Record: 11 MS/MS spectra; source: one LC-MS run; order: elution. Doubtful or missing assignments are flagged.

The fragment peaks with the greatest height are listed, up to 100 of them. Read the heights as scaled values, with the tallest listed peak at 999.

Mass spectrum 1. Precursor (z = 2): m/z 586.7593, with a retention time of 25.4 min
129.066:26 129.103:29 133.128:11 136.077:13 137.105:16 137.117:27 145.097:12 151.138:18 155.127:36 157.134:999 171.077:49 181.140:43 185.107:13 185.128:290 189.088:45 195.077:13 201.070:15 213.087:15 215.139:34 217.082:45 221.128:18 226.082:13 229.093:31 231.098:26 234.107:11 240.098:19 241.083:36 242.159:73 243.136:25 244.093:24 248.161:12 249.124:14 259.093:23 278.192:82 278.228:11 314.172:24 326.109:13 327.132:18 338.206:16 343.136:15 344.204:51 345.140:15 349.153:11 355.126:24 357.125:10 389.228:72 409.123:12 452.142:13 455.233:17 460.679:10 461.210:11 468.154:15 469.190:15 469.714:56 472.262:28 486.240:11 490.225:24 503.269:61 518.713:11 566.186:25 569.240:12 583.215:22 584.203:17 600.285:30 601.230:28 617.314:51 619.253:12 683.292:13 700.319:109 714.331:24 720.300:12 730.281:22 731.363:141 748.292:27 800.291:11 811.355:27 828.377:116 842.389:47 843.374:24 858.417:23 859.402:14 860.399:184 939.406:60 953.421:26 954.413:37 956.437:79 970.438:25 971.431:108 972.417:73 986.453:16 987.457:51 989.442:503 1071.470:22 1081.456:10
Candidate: TDQQC[+125.0477]QYR[+6.0201] [0.90]
Organism: Homo sapiens
Peak annotations:
828.377 y5
700.319 y4
956.437 y6
939.406 y6-NH3
344.204 y2
189.088 a2
217.082 b2
181.140 y1
472.262 y3
811.355 y5-NH3
1071.470 y7
327.132 b3-H2O
455.233 y3-NH3
345.140 b3
136.077 imm. Y
683.292 y4-NH3

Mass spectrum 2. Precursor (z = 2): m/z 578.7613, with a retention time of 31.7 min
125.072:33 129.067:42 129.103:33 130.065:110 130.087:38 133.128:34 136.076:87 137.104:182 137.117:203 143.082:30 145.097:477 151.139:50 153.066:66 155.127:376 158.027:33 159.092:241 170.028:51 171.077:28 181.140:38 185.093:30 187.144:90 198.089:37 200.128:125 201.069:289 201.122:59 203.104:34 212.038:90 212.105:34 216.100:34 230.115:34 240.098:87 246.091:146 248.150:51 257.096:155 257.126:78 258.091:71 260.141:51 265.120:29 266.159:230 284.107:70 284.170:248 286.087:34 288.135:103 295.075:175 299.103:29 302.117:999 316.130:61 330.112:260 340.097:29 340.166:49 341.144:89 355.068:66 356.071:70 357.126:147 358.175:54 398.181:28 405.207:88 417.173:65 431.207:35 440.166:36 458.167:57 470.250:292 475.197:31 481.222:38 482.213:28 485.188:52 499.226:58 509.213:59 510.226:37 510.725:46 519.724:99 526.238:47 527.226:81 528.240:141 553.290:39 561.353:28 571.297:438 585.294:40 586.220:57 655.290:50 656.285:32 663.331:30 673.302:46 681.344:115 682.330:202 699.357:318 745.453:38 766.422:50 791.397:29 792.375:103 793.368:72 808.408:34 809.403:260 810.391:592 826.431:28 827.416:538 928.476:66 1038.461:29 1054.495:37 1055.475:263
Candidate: TC[+125.0477]QQTWEK[+8.0142] [0.90]
Organism: Homo sapiens
Peak annotations:
302.117 a2
810.391 y6-NH3
827.416 y6
571.297 y4
155.127 y1
699.357 y5
470.250 y3
1055.475 y7
809.403 y6-H2O
330.112 b2
284.170 y2
159.092 imm. W
266.159 y2-H2O
137.117 y1-H2O
682.330 y5-NH3
357.126 internal C[+125.0477]Q
528.240 y7++
681.344 y5-H2O
288.135 internal TW
519.724 y7-NH3++
405.207 y6-H2O++
257.126 internal QQ
316.130 internal WE
458.167 b3
358.175 internal QQT
260.141 internal TW-CO
553.290 y4-H2O
212.105 internal QT-H2O
230.115 internal QT

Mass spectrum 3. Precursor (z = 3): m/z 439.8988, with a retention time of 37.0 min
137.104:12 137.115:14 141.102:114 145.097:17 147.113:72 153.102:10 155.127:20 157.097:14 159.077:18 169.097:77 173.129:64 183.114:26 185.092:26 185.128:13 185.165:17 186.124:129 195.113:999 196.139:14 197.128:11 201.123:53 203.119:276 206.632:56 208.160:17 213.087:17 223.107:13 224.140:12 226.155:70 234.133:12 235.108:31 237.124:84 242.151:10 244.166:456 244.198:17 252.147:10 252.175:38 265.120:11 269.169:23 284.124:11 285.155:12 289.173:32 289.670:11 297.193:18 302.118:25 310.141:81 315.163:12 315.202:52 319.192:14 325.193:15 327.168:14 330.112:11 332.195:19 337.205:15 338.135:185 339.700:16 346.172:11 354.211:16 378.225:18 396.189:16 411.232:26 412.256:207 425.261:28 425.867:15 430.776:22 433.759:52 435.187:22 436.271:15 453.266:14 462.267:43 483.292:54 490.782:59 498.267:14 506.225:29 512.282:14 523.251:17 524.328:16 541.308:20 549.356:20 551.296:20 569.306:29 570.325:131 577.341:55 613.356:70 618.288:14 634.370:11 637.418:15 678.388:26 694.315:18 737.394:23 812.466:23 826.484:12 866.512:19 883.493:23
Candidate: unassigned

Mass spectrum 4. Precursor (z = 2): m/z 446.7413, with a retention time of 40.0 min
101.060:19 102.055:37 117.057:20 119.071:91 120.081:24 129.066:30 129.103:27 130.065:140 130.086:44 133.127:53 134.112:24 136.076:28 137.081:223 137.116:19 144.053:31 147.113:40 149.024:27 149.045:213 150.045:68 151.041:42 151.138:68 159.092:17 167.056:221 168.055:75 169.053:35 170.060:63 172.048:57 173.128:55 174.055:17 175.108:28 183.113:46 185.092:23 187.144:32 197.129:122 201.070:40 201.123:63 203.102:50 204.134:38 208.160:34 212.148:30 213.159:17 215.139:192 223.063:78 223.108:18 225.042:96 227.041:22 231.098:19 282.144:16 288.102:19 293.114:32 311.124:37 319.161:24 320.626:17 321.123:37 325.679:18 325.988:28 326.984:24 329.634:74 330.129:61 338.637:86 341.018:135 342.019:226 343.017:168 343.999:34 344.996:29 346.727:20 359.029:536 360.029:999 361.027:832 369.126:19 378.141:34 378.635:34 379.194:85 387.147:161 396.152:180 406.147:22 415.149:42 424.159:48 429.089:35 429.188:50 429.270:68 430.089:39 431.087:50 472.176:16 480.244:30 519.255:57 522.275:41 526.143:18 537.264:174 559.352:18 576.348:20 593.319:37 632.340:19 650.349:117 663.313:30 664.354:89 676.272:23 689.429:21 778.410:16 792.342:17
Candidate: EILGTC[+125.0477]K[+4.0251] [0.70]; alternatively ELIGTC[+125.0477]K[+4.0251] [0.15]
The sequence fits with Ile and with Leu.
Peak annotations, taking the likeliest candidate:
215.139 a2
537.264 y4
650.349 y5
379.194 y2
151.138 y1
519.255 y4-H2O
133.127 y1-H2O
102.055 a1
480.244 y3
134.112 y1-NH3
632.340 y5-H2O
325.679 y5++

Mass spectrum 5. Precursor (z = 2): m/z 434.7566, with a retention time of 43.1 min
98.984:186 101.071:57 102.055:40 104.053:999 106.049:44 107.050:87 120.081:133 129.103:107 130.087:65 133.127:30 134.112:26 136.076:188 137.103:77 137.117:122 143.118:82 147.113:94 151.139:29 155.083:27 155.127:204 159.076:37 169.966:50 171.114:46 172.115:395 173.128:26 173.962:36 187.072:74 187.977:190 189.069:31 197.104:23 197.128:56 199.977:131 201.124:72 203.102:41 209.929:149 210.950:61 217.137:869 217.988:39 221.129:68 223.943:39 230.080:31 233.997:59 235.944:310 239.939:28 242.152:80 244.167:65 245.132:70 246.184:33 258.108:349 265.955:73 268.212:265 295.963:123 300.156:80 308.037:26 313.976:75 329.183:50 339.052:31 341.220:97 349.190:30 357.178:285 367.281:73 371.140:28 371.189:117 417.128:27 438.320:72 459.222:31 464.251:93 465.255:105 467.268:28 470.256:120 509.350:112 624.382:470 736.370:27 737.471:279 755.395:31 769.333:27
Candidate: MLDAAVIK[+8.0142] [0.99]
Chemical formula: C32[13C]6H69N7[15N]2O11S; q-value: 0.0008; Organism: Homo sapiens
Peak annotations:
104.053 imm. M
217.137 a2
624.382 y6
258.108 internal DAA
357.178 internal DAAV
737.471 y7
268.212 y2
155.127 y1
137.117 y1-H2O
509.350 y5
242.152 internal AAV
300.156 internal LDA
367.281 y3
438.320 y4
245.132 b2

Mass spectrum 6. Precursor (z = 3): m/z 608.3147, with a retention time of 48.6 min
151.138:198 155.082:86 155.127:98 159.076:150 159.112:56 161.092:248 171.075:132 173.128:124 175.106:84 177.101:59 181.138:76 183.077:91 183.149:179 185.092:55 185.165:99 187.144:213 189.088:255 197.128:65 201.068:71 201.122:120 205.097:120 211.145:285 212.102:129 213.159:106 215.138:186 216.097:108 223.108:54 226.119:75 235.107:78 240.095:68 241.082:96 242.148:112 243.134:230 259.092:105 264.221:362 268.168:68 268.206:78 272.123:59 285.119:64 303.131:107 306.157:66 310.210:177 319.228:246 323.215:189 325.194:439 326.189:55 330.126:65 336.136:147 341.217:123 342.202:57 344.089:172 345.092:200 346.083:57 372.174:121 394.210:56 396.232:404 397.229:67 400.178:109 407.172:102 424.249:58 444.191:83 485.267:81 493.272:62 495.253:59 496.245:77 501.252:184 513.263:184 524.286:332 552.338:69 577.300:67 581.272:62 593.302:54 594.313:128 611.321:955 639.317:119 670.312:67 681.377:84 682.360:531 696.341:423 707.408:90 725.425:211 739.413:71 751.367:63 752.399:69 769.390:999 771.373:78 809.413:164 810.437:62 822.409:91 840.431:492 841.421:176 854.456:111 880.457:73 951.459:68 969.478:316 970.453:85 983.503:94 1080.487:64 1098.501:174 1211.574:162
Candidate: TSNPLVLEEASASQAGSR[+6.0201] [0.99]
Chemical formula: C68[13C]6H125N23O30; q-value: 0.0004; Organism: Homo sapiens
Peak annotations:
769.390 y8
611.321 y6
682.360 y7
840.431 y9
325.194 y3
396.232 y4
524.286 y5
969.478 y10
211.145 internal PL
189.088 b2
161.092 a2
243.134 internal LE
725.425 b7
215.138 internal LE-CO
513.263 b5
183.149 internal PL-CO
310.210 internal PLV
1098.501 y11
809.413 y16-NH3++
1211.574 y12
159.076 internal AS
171.075 b2-H2O
212.102 internal NP
594.313 b6-H2O
372.174 internal LEE
854.456 b8
400.178 b4
216.097 internal SQ
303.131 b3
213.159 internal LV
259.092 internal EE
185.165 internal LV-CO
241.082 internal EE-H2O
983.503 b9
822.409 y9-H2O
707.408 b7-H2O
681.377 internal PLVLEE
496.245 b5-NH3
181.138 y1
752.399 y15-NH3++
552.338 internal PLVLE
951.459 y10-H2O
268.168 y2
1080.487 y11-H2O
285.119 b3-H2O
751.367 y8-H2O
495.253 b5-H2O
342.202 internal VLE
593.302 y6-H2O

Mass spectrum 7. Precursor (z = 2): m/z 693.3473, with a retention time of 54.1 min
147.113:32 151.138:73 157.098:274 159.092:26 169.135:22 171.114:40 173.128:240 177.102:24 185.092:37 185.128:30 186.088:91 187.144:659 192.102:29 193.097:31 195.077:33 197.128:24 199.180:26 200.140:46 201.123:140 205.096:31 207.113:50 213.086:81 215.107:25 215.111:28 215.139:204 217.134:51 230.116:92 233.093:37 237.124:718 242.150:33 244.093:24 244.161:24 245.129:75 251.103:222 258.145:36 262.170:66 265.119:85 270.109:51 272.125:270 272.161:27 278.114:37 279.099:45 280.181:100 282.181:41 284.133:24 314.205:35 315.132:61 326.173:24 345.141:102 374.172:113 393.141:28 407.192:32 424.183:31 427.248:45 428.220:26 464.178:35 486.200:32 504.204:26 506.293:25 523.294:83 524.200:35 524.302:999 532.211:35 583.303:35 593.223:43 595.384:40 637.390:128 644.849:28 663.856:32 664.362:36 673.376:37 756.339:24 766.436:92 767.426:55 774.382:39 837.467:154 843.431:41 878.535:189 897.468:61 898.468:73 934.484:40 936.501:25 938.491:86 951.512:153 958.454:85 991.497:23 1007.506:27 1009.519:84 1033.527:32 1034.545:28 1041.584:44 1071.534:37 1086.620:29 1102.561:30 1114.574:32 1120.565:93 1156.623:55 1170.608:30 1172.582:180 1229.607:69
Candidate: GVDYNAEIPFEK[+4.0251] [0.99]
Chemical formula: C63H88[2H]4N14O21; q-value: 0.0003; Organism: Homo sapiens
Peak annotations:
524.302 y4
157.098 b2
272.125 b3
837.467 y7
951.512 y8
637.390 y5
374.172 internal PFE
280.181 y2
766.436 y6
151.138 y1
1229.607 y10
262.170 y2-H2O
315.132 internal NAE
427.248 y3
934.484 y8-NH3
464.178 internal DYNA
1114.574 y9
393.141 internal DYN
506.293 y4-H2O

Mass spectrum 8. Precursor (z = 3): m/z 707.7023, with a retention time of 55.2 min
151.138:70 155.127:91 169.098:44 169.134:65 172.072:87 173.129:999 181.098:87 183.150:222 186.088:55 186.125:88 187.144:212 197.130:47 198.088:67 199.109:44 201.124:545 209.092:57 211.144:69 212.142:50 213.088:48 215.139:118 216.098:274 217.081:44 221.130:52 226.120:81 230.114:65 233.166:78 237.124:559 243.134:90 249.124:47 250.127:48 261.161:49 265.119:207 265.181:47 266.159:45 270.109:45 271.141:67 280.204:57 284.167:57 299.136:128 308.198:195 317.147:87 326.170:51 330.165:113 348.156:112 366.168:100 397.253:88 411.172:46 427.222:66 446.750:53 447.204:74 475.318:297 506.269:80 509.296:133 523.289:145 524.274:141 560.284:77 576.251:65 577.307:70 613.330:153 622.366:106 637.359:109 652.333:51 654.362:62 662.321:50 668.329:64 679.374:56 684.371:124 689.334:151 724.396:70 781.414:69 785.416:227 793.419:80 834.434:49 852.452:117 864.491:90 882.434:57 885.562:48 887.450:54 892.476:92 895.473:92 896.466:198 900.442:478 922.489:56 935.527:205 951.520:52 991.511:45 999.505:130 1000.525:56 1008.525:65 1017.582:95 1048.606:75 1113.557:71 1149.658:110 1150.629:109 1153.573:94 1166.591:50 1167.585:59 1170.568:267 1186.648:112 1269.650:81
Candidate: TVEPPISQVGNVDTASELEK[+8.0142] [0.99]
Chemical formula: C84[13C]6H149N21[15N]2O35; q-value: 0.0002; Organism: Homo sapiens
Peak annotations:
173.129 a2
201.124 b2
900.442 y8
1170.568 y11
785.416 y7
896.466 y17++
308.198 internal PPI
613.330 y5
523.289 internal PPISQ
524.274 b5
999.505 y9
684.371 y6
852.452 b8
330.165 b3
637.359 b6
155.127 y1
397.253 y3
1269.650 y12
506.269 b5-H2O
1113.557 y10
724.396 b7
271.141 internal VGN
427.222 b4
1008.525 b10
882.434 y8-H2O
284.167 y2
887.450 y17-H2O++
951.520 b9
326.170 internal VEP
834.434 b8-H2O
266.159 y2-H2O
991.511 b10-NH3

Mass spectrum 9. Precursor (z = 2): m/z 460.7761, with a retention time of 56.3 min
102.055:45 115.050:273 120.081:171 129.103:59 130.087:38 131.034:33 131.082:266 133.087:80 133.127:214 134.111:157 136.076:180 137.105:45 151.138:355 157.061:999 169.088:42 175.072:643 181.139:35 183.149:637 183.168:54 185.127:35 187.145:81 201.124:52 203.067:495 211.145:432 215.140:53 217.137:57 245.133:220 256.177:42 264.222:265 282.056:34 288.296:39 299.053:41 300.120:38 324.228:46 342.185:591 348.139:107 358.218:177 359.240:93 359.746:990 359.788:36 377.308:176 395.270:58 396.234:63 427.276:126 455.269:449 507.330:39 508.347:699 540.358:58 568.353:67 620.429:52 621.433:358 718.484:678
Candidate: SDPIMLLK[+4.0251] [0.99]
Chemical formula: C41H69[2H]4N9O12S; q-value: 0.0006; Organism: Homo sapiens
Peak annotations:
359.746 y6++
508.347 y4
718.484 y6
175.072 a2
183.149 internal PI-CO
342.185 internal PIM
203.067 b2
455.269 internal PIML
211.145 internal PI
621.433 y5
151.138 y1
264.222 y2
245.133 internal IM
133.127 y1-H2O
358.218 internal IML
377.308 y3
134.111 y1-NH3
568.353 internal PIMLL
217.137 internal IM-CO
300.120 b3

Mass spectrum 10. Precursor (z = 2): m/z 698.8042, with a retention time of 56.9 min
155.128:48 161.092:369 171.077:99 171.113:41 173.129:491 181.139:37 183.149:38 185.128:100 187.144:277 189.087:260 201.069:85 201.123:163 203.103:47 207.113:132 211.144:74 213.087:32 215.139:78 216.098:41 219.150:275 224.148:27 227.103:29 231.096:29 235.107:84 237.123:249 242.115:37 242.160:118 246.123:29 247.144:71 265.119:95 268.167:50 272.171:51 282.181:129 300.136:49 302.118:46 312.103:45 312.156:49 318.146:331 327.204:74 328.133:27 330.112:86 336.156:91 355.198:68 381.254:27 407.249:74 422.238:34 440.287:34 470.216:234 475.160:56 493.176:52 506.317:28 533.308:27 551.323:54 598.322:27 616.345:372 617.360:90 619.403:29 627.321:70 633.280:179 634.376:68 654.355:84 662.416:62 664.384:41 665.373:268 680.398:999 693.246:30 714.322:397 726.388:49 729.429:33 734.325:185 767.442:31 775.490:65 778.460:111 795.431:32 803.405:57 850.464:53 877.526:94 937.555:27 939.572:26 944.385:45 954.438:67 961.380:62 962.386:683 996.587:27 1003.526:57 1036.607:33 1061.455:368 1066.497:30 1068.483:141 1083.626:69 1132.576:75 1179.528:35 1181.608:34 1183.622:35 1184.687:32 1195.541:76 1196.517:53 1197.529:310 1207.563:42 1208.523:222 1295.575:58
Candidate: TSFVC[+125.0477]TYC[+125.0477]SK[+8.0142] [0.90]
Organism: Homo sapiens
Peak annotations:
962.386 y6
161.092 a2
1061.455 y7
318.146 b3-H2O
189.087 b2
470.216 y3
1208.523 y8
734.325 y5
633.280 y4
242.160 y2
171.077 b2-H2O
336.156 b3
493.176 internal C[+125.0477]TY
155.128 y1
224.148 y2-H2O

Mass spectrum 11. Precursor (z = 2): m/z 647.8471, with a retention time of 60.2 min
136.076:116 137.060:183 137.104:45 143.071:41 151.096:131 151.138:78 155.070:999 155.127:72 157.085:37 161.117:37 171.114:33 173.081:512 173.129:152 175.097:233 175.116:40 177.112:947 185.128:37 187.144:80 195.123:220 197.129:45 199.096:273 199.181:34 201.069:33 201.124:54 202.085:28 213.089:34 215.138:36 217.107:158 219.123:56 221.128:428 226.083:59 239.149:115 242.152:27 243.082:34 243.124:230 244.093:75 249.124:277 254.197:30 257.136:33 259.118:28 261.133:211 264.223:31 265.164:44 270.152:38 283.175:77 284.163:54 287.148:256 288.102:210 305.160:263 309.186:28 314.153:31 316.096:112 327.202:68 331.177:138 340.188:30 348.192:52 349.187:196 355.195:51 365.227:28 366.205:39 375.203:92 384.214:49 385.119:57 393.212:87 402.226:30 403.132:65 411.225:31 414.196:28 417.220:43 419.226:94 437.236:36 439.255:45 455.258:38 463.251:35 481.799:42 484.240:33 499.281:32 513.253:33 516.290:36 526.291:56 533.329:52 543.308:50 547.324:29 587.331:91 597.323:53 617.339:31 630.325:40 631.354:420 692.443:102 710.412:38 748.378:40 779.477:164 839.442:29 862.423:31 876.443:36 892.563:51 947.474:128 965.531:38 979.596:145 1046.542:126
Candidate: SC[+125.0477]SISPVLEVK[+8.0142] [0.55]
Peak annotations:
288.102 a2
779.477 y7
979.596 y9
316.096 b2
692.443 y6
155.127 y1
403.132 b3
385.119 b3-H2O
892.563 y8
366.205 y3-NH3
254.197 y2
365.227 y3-H2O

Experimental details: This one is from Homo sapiens. The study asks how cells tolerate RNA damage caused by the chemotherapeutic nucleoside analogue azacytidine, and identifies RNF25 as a resistance factor and GCN1/GCN2 as mediators of the integrated stress response. Triple-SILAC-labelled HAP1 cells of different genotypes (control AAVS, RNF25, GCN1 or GCN2 knockout) were treated with cytidine or azacytidine for 4 hours. Labels were pooled, and ubiquitylome (diGly) and phosphoproteome enrichments were analysed. SILAC HAP1 lysates (RIPA, 500 mM NaCl, sonication) pooled 1:1:1, acetone precipitated, trypsin digested; diGly antibody or TiO2 enrichment, SCX fractionation, StageTips; nanoLC C18 55 cm, DDA top15 HCD on Orbitrap. The sample: strain: HAP1; material: cells; dose: 5 µM; time: 4 hours; extract: diGly (ubiquitin remnant) peptide enrichment. Protein cleavage by trypsin. How were the spectra acquired? On Q Exactive Plus, using HCD.